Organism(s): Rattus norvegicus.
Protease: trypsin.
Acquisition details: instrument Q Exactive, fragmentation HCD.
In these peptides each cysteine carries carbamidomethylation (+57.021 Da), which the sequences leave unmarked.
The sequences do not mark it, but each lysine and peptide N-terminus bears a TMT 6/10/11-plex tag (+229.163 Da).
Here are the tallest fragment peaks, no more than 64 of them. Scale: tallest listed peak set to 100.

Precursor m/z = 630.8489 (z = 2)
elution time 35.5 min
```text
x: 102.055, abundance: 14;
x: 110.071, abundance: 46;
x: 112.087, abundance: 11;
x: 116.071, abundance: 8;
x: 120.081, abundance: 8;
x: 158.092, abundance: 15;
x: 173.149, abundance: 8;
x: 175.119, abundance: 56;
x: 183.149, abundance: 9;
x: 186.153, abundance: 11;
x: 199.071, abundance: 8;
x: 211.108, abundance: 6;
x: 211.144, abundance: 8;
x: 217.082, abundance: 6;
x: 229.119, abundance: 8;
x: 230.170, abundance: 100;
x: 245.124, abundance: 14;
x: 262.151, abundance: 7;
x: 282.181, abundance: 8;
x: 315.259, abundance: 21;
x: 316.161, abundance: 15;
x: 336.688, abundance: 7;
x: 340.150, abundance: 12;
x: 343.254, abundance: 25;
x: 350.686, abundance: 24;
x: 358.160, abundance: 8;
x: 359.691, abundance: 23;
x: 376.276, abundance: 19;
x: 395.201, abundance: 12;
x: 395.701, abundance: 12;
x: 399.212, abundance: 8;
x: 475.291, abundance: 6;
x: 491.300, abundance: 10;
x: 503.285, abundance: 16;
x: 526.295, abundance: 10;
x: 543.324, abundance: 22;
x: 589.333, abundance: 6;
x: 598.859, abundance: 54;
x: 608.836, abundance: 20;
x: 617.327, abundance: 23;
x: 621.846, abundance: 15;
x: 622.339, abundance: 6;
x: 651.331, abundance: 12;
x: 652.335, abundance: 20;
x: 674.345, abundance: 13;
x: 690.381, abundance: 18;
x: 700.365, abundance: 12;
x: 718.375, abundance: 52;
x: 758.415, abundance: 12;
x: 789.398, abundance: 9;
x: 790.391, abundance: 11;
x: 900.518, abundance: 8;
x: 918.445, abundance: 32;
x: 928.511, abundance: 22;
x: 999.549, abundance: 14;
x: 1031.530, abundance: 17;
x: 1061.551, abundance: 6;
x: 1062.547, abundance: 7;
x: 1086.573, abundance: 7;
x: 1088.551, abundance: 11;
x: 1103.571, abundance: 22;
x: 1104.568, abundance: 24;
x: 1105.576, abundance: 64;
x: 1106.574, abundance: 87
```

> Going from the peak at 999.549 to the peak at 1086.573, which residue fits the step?
The gap equals 87.024 and corresponds to serine (S), which has a residue mass of 87.032.

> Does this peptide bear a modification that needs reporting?
Modifications to report: none.

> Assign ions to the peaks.
175.119	y1 +R
262.151	y2 +S
543.324	y5 +PLA
758.415	y7 +NT
918.445	y8 +C
343.254	b1 +L
503.285	b2 +C
617.327	b3 +N
718.375	b4 +T
928.511	b6 +PL
999.549	b7 +A
1086.573	b8 +S
158.092	y1-NH3
245.124	y2-NH3
316.161	y3-NH3
526.295	y5-NH3
700.365	b4-H2O
315.259	a1
475.291	a2
589.333	a3
690.381	a4
900.518	a6
621.846	precursor-H2O^2
622.339	precursor-NH3^2
282.181	PLA internal
112.087	R-NH3 immonium
230.170	tag ion

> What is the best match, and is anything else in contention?
- LCNTPLASR [99%]

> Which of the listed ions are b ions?
b1, b2, b3, b4, b6, b7 and b8.

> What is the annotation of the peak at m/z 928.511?
That's b6 at m/z 928.511, in other words the first 6 residues (LCNTPL), charge 1+.

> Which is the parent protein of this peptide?
Zinc finger protein-like 1 (Zfpl1, A6HZD4), residues 55 to 63.

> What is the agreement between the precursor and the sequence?
The mass error is -2.1 ppm, as the calculated m/z is 630.8502.